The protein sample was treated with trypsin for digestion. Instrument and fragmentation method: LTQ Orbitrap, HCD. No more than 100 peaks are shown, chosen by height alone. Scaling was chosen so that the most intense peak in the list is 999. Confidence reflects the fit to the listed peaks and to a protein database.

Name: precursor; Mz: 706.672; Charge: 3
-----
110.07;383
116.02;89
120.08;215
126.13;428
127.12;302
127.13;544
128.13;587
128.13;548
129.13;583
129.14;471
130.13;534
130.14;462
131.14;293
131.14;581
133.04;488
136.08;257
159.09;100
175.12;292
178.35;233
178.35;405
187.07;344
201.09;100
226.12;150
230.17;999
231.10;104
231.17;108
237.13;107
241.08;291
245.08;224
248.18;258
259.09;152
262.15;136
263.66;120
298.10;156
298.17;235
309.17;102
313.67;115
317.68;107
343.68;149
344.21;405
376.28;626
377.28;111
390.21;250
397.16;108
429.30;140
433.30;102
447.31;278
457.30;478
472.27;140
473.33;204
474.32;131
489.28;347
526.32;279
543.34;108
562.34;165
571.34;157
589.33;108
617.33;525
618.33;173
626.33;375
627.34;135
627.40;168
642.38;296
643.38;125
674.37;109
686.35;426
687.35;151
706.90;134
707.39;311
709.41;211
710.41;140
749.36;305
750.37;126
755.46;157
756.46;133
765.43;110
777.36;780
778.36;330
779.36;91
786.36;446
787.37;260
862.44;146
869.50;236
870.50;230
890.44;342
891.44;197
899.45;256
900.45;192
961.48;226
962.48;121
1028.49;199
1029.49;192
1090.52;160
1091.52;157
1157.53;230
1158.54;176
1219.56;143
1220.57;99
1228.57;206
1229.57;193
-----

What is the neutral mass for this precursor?
Result 2116.994 Da; calc: (m/z − 1.00728) × 3.

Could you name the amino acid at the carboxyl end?
Residue: arginine (R).

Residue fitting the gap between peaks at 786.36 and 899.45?
The observed gap, 113.09, agrees with the residue mass of leucine or isoleucine (L/I), 113.08.

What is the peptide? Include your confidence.
#1 [+229.1629]-NLC[+57.0215]C[+57.0215]LAEELC[+57.0215]HVQSR	99%

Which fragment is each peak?
  230.17 whole tag
  777.36 b4+
  128.13 reporter ion
  129.13 reporter ion
  131.14 reporter ion
  128.13 reporter ion
  127.13 reporter ion
  130.13 reporter ion
  617.33 b3+
  133.04 Imm-C(cam)
  457.30 b2+
  129.14 reporter ion
  130.14 reporter ion
  786.36 y6+
  126.13 reporter ion
  344.21 b1+
  110.07 Imm-H
  626.33 y5+
  489.28 y4+
  890.44 b5+
  778.36 b4+ iso1
  749.36 a4+
  127.12 reporter ion
  131.14 reporter ion
  175.12 y1+
  787.37 y6+ iso1
  899.45 y7+
  390.21 y3+
  1157.53 y9+
  961.48 b6+
  1228.57 y10+
  1028.49 y8+
  891.44 b5+ iso1
  1229.57 y10+ iso1
  900.45 y7+ iso1
  1029.49 y8+ iso1
  1158.54 y9+ iso1
  618.33 b3+ iso1
  1090.52 b7+
  1091.52 b7+ iso1
  862.44 a5+
  1219.56 b8+
  429.30 a2+
  262.15 y2+
  627.34 y5+ iso1
  750.37 a4+ iso1
  962.48 b6+ iso1
  313.67 y5++
  589.33 a3+
  397.16 int C[+57.0215]HV
  231.17 whole tag iso1
  1220.57 b8+ iso1
  779.36 b4+ iso2

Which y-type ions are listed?
y1, y2, y3, y4, y5, y6, y7, y8, y9 and y10.

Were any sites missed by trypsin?
Zero missed sites.

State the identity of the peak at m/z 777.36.
The peak at m/z 777.36 belongs to b4+, i.e. the first 4 residues (NLCC), charge 1+.